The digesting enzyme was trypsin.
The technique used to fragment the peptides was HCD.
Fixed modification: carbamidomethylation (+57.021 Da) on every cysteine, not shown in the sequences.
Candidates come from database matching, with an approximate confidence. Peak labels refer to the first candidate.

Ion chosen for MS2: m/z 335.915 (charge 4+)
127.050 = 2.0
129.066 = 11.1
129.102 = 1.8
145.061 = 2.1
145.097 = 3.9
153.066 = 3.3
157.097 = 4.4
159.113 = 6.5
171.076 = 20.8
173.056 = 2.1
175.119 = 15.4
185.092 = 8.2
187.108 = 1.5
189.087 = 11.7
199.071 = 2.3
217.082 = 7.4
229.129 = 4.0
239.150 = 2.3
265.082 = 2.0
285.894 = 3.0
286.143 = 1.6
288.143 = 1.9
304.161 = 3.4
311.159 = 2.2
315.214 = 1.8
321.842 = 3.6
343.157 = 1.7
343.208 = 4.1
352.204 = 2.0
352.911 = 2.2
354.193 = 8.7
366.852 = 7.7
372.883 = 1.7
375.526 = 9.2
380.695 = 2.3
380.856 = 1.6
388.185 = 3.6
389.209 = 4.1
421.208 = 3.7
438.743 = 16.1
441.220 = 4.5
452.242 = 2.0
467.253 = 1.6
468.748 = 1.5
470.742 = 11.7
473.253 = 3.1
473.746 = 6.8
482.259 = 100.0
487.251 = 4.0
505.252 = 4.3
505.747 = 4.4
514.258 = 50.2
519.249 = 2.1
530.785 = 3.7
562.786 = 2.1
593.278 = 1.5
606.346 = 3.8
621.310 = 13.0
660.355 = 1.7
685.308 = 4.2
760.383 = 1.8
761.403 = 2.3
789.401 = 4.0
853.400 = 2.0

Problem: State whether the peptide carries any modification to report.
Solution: Yes, modified as follows: oxidation on M8.

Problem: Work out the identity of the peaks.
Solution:
* 175.119 = y1
* 304.161 = y2
* 441.220 = y3
* 685.308 = y5
* 343.157 = y5(2+)
* 421.208 = y6(2+)
* 470.742 = y7(2+)
* 514.258 = y8(2+)
* 562.786 = y9(2+)
* 375.526 = y9(3+)
* 217.082 = b2
* 519.249 = b9(2+)
* 621.310 = y5-CH4SO
* 311.159 = y5-CH4SO(2+)
* 389.209 = y6-CH4SO(2+)
* 438.743 = y7-CH4SO(2+)
* 482.259 = y8-CH4SO(2+)
* 505.252 = y8-H2O(2+)
* 505.747 = y8-NH3(2+)
* 530.785 = y9-CH4SO(2+)
* 199.071 = b2-H2O
* 189.087 = a2
* 286.143 = a3
* 343.208 = int SVR

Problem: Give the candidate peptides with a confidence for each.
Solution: TDPSVRPM[Oxidation]HER, confident, 99%

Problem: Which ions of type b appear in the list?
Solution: b2 and b9.